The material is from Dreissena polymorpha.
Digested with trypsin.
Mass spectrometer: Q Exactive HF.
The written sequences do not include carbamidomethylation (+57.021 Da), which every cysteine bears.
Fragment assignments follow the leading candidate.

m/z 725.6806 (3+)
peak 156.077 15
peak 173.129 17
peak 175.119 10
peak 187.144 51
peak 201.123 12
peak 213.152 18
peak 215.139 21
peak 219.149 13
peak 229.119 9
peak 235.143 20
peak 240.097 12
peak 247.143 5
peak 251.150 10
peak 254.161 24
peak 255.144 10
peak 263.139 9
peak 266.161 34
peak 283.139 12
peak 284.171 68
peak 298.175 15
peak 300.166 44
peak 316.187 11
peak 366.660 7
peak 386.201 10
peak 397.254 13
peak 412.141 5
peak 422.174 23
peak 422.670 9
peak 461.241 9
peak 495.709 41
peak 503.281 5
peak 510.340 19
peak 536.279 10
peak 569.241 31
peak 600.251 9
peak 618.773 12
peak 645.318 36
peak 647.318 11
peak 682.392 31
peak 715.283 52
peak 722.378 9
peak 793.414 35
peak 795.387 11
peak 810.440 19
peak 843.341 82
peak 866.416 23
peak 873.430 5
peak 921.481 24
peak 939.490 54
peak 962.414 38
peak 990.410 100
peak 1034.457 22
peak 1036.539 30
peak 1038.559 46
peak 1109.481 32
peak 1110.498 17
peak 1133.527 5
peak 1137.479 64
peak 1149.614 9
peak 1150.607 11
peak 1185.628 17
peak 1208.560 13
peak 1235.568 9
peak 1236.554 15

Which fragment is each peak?
284.171,y2
397.254,y3
510.340,y4
682.392,y6
810.440,y7
939.490,y8
1038.559,y9
1185.628,y10
254.161,b2
600.251,b5
715.283,b6
843.341,b7
422.174,b7++
990.410,b8
495.709,b8++
1137.479,b9
569.241,b9++
1236.554,b10
618.773,b10++
266.161,y2-H2O
793.414,y7-NH3
921.481,y8-H2O
461.241,y8-H2O++
962.414,a8
1109.481,a9
1208.560,a10
201.123,internal-VE-CO
219.149,internal-FV-CO
229.119,internal-VE
247.143,internal-FV
251.150,internal-IH

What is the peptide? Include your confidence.
RPGCEDQFFVEQGDLIHK [99%]

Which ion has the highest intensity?
Ion: b8. m/z: 990.410. Corresponds to the first 8 residues (RPGCEDQF), charge 1+.

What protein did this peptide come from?
Uncharacterized protein (DPMN_178351, A0A9D4ILC1), residues 30 to 47.